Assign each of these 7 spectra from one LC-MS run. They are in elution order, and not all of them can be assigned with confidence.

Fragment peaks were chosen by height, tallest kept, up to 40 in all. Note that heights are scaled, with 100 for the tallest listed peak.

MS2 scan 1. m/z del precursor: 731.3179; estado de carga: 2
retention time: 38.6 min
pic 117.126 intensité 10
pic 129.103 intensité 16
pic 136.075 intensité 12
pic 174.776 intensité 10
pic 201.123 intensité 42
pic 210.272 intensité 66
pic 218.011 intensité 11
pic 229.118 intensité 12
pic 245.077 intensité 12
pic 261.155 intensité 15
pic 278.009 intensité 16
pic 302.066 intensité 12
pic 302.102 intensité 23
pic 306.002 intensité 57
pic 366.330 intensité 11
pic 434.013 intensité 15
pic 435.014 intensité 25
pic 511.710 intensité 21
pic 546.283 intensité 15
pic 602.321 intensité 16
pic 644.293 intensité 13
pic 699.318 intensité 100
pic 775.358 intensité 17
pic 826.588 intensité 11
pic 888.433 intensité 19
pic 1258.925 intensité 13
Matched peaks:
precursor-CH4SO^2 699.318
y7 888.433
y6 775.358
y4 546.283
y10^2 644.293
Top candidate: SSM[+15.9949]DHLNDELER
Confidence in the match: 0.90
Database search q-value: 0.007

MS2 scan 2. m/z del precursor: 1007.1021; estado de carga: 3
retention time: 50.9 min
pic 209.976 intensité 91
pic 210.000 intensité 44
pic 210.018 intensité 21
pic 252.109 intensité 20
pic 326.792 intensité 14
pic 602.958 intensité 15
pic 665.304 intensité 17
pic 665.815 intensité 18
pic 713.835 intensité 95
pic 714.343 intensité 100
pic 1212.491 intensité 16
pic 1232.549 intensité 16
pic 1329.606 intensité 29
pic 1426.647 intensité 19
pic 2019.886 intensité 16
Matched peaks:
y12^2 isotope 714.343
y12^2 713.835
y11 1329.606
b2 252.109
y12 1426.647
y11^2 665.304
b12-H2O 1212.491
y10 1232.549
Top candidate: NHLSDTEASSSTTM[+15.9949]DPPPVQEMNTEER
Confidence in the match: 0.60
Other contenders: something else, 0.40

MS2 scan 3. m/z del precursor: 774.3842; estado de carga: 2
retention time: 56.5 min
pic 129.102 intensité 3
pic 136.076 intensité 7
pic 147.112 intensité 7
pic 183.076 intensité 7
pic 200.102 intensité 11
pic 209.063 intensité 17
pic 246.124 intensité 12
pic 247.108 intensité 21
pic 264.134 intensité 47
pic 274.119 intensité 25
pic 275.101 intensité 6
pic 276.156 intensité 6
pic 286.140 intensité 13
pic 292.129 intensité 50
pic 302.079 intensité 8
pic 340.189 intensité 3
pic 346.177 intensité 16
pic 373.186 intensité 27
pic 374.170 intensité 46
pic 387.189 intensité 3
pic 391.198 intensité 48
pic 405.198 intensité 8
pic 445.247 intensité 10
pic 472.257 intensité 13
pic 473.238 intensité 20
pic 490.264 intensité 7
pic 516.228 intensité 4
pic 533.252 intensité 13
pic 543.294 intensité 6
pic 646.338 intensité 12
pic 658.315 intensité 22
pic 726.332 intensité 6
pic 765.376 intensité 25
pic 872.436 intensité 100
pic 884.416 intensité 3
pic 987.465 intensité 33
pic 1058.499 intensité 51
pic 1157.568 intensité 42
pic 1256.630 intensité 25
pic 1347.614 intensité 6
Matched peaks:
y7 872.436
y9 1058.499
b2 292.129
b3 391.198
a2 264.134
b3-NH3 374.170
y10 1157.568
y8 987.465
b3-H2O 373.186
precursor-H2O^2 765.376
y11 1256.630
b2-H2O 274.119
b6-H2O 658.315
b4-NH3 473.238
y4 533.252
int(VAD) 286.140
b4-H2O 472.257
y5 646.338
y3 405.198
imm. Y 136.076
b4 490.264
y1 147.112
b2-NH3 275.101
int(PEIQEE) 726.332
y2 276.156
b5-H2O 543.294
y4-NH3 516.228
y1-H2O 129.102
y3-H2O 387.189
int(PEI) 340.189
b8-H2O 884.416
Top candidate: QYVVADPEIQEEK
Confidence in the match: 0.99
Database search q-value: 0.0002

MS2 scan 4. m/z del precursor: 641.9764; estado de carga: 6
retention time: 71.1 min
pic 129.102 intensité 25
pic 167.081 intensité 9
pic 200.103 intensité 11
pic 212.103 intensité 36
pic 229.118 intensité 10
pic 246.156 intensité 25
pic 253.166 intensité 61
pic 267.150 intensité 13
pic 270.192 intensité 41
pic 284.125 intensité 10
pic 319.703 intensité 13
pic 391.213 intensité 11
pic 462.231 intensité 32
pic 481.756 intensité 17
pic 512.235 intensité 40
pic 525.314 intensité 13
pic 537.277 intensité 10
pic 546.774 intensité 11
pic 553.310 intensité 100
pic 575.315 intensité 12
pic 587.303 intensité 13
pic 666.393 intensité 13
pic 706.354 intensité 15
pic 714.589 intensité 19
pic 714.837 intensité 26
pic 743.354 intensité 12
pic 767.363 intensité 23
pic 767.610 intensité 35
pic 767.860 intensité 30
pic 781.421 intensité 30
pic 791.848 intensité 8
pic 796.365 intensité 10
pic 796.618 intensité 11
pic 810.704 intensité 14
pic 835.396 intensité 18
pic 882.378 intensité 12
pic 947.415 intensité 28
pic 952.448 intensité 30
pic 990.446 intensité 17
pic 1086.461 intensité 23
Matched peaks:
b5 553.310
b2-NH3 253.166
b2 270.192
int(PGEID) 512.235
int(PN) 212.103
y4 462.231
b7 781.421
y25^3 952.448
y16^2 947.415
y2 246.156
y7 835.396
y6 706.354
y21^3 810.704
b6 666.393
a5 525.314
y5 575.315
y9^2 546.774
b7^2 391.213
int(ID) 229.118
int(PARPD) 537.277
int(PGE) 284.125
y13^2 791.848
Top candidate: LRPGEIDPNPEAKPARPDPVDMDEDEKEMLSEAR
Confidence in the match: 0.90
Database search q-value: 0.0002

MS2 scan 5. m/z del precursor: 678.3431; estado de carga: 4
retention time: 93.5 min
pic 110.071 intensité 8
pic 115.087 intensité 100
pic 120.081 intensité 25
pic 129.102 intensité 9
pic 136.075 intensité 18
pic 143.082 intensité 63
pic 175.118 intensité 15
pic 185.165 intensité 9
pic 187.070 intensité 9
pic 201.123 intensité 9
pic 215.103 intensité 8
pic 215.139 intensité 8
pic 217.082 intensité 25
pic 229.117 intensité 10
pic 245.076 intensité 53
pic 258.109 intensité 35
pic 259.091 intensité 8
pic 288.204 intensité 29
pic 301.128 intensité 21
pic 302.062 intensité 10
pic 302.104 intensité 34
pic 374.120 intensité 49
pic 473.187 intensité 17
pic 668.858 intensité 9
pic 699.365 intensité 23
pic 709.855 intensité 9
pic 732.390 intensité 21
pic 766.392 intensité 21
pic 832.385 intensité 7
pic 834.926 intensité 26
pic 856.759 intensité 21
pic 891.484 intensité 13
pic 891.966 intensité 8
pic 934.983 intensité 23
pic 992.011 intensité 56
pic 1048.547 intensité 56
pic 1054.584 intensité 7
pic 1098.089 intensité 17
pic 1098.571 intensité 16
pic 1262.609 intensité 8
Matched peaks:
a2 115.087
b2 143.082
y16^2 992.011
y17^2 1048.547
int(DE) 245.076
int(DEE) 374.120
b3 258.109
y2 288.204
y13^2 834.926
int(SE) 217.082
imm. F 120.081
y17^3 699.365
y15^2 934.983
y21^3 856.759
y18^3 732.390
y12^2 766.392
imm. Y 136.075
y18^2 1098.089
int(DEEV) 473.187
y1 175.118
y14^2 891.484
int(EV) 229.117
int(SL) 201.123
y11^2 709.855
int(AD) 187.070
int(EE) 259.091
y10 1262.609
imm. H 110.071
Top candidate: AADEEVLNSLHIRPYTFSYSELR
Confidence in the match: 0.99
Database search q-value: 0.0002

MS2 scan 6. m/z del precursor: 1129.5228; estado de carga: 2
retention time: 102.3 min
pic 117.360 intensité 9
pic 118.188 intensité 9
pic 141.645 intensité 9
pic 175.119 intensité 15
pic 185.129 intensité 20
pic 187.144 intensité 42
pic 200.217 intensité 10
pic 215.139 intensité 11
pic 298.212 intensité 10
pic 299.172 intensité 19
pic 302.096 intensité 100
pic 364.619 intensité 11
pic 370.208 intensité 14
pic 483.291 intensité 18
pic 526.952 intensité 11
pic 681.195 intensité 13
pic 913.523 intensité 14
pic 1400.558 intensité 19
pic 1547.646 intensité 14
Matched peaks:
b2 185.129
int(LNA) 299.172
y11 1400.558
b5 483.291
y1 175.119
y12 1547.646
b3 298.212
Top candidate: ALLNALDFSQTNFENEM[+15.9949]ER
Confidence in the match: 0.90
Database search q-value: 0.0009

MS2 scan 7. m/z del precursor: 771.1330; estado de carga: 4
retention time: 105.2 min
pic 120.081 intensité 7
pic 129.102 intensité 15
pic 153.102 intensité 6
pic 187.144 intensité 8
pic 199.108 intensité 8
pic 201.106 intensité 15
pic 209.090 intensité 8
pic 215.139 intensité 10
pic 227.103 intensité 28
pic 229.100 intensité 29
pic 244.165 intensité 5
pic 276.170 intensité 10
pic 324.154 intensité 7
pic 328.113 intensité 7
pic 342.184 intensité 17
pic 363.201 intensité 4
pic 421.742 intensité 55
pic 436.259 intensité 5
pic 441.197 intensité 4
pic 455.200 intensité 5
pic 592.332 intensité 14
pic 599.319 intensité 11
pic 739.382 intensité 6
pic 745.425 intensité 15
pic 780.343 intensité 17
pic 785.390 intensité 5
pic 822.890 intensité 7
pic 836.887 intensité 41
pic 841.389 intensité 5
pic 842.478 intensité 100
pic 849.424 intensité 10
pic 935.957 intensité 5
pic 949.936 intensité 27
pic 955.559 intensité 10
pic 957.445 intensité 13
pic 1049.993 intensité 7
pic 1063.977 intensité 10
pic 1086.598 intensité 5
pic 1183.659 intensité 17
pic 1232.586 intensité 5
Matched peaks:
y7 842.478
y7^2 421.742
b14^2 836.887
int(PM) 229.100
int(PE) 227.103
b16^2 949.936
b13^2 780.343
y10 1183.659
int(PML) 342.184
y6 745.425
int(PM-CO) 201.106
y1-H2O 129.102
y10^2 592.332
int(PPLQY) 599.319
y8 955.559
b18^2 1063.977
b2 276.170
int(PE-CO) 199.108
int(PE-H2O) 209.090
imm. F 120.081
int(PEP) 324.154
int(PDD) 328.113
b10 1232.586
int(PPLQ) 436.259
b7 841.389
y9 1086.598
y2 244.165
b3 363.201
int(PDDL) 441.197
Top candidate: FKSPDEHPFFPDDLPEPMLPPLQYPK
Confidence in the match: 0.90
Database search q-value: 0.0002

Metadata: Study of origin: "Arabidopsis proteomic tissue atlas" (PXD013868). Species sampled: Arabidopsis thaliana. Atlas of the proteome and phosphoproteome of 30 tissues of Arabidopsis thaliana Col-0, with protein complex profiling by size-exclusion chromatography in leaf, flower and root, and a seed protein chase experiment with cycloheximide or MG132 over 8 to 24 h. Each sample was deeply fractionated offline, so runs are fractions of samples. Sample conditions: strain: Columbia-0; genotype: wild type. Digested with trypsin. The spectra come from Q Exactive HF, and fragmentation was by HCD.